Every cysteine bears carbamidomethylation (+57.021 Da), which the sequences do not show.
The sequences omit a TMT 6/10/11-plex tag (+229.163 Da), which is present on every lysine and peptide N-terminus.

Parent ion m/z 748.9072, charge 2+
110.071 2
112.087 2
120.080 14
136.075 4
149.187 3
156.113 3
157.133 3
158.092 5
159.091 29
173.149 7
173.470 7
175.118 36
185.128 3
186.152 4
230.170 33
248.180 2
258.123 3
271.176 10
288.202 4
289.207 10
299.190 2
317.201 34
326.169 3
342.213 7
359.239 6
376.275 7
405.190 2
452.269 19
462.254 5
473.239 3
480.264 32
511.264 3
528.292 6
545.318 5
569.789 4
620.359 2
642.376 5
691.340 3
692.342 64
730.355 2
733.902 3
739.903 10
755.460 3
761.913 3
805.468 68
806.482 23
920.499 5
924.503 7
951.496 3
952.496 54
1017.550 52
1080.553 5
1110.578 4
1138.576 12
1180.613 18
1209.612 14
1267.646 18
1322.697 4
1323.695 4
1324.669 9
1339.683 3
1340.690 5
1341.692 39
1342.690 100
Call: SYPDLFWALR
Conf.: 99%
Alternatives: none in contention
Molecular formula: C70[13C]4H106N15[15N]O17
Precursor mass error: -1.9 ppm
Share of listed intensity explained: 69%
Backbone bonds with an ion: 8 of 9
Species: Chaetomium thermophilum
Assignments:
110.071 2 unknown
112.087 2 R-NH3 immonium
120.080 14 F immonium
136.075 4 Y immonium
149.187 3 unknown
156.113 3 unknown
157.133 3 AL-CO internal
158.092 5 y1-NH3+
159.091 29 W immonium
173.149 7 unknown
173.470 7 unknown
175.118 36 y1+
185.128 3 AL internal
186.152 4 unknown
230.170 33 tag ion
248.180 2 unknown
258.123 3 WA internal
271.176 10 y2-NH3+
288.202 4 y2+
289.207 10 a1+
299.190 2 unknown
317.201 34 b1+
326.169 3 PDL internal
342.213 7 y3-NH3+
359.239 6 y3+
376.275 7 unknown
405.190 2 FWA internal
452.269 19 a2+
462.254 5 b2-H2O+
473.239 3 PDLF internal
480.264 32 b2+
511.264 3 unknown
528.292 6 y4-NH3+
545.318 5 y4+
569.789 4 unknown
620.359 2 unknown
642.376 5 unknown
691.340 3 unknown
692.342 64 b4+
730.355 2 PDLFWA internal
733.902 3 unknown
739.903 10 p-H2O++
755.460 3 unknown
761.913 3 unknown
805.468 68 y6+
806.482 23 unknown
920.499 5 y7+
924.503 7 a6+
951.496 3 unknown
952.496 54 b6+
1017.550 52 y8+
1080.553 5 unknown
1110.578 4 a7+
1138.576 12 b7+
1180.613 18 y9+
1209.612 14 b8+
1267.646 18 unknown
1322.697 4 b9+
1323.695 4 b9+ isotope
1324.669 9 unknown
1339.683 3 unknown
1340.690 5 unknown
1341.692 39 unknown
1342.690 100 unknown

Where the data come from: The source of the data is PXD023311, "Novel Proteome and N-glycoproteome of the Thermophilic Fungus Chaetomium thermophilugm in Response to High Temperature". The biological material was derived from Thermochaetoides thermophila. Mycelium ground in liquid nitrogen, phenol extraction, trypsin digestion, TMT-10plex labelling, high-pH reversed-phase fractionation; HILIC glycopeptide enrichment with PNGase F deglycosylation; nanoLC-MS/MS data-dependent acquisition on Orbitrap. The sample: strain: CGMCC 3.17990; material: mycelium; medium: CCM medium; time: 3 days growth; temperature: 30, 50 and 55 °C mixed in one TMT set; fraction: 7. Enzymatic digestion was performed using trypsin. Instrument used: Q Exactive Plus. Fragmentation used: HCD.